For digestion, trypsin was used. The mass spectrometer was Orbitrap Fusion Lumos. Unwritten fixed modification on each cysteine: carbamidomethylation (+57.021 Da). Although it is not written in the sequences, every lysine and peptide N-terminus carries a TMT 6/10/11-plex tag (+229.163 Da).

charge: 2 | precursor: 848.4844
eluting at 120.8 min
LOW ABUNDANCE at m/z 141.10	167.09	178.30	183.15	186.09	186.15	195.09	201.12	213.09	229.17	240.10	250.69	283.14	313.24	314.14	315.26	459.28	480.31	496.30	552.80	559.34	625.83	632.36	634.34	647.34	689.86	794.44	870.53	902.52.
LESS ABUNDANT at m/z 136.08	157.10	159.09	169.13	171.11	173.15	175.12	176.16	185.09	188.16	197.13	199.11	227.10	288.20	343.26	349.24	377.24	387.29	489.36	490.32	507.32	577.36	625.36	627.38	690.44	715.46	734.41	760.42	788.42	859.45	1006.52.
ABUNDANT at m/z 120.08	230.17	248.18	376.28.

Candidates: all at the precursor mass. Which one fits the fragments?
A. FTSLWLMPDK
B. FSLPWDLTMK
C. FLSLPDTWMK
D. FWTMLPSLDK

C fits best.

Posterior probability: 0.99
Assignments:
120.08 → Imm-F
159.09 → Imm-W
230.17 → cleaved tag
314.14 → internal PDT
349.24 → a1
376.28 → y1
377.24 → b1
490.32 → b2
507.32 → y2
559.34 → b3-H2O
577.36 → b3
690.44 → b4
794.44 → y4
902.52 → b6
1006.52 → y6